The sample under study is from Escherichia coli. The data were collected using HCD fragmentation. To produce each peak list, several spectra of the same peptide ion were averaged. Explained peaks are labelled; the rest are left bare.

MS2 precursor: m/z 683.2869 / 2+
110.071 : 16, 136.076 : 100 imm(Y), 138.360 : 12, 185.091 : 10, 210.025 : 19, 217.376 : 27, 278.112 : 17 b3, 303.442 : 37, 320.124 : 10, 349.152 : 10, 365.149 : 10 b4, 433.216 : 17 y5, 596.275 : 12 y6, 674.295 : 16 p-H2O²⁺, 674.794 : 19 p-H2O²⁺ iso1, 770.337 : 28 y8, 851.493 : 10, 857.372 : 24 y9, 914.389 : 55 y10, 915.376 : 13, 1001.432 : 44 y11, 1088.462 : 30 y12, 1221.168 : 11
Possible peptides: {"GGYSSGSSSYGSGGR": "near certain"}
Modifications: none
Elemental formula: C54H80N18O24
Theoretical neutral mass: 1364.5593 Da